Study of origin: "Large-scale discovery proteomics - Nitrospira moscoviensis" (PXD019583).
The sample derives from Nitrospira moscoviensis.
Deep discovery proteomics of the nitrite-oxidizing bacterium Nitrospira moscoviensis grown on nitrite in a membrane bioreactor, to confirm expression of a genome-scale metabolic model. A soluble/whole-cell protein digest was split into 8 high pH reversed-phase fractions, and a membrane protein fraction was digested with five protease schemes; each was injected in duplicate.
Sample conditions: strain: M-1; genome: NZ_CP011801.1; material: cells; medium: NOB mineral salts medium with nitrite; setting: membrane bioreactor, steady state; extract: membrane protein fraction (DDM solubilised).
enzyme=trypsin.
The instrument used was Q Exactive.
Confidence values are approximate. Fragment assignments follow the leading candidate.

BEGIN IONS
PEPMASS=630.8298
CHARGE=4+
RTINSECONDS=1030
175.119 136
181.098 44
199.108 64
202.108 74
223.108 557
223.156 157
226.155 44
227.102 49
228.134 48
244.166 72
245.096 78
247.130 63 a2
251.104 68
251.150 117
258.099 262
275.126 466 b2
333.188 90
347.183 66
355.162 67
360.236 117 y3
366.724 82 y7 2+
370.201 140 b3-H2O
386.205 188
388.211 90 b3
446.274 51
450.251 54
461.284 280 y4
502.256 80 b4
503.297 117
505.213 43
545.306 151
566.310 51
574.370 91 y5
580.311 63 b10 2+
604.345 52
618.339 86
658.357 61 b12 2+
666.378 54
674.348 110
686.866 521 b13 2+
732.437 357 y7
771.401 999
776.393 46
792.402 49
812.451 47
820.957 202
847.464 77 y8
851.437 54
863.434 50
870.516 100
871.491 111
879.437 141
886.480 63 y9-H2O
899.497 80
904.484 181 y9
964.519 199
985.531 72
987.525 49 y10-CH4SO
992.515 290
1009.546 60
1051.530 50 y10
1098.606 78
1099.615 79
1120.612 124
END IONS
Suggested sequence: HHINPTGRFVVGGPM(ox)GDTGLTGRK
Match probability: 99%
Close rivals: none close
Theoretical neutral mass: 2519.2816 Da
Mass error: +3.4 ppm
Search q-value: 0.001
Taxon: Nitrospira moscoviensis
Observed mass: 2519.290 Da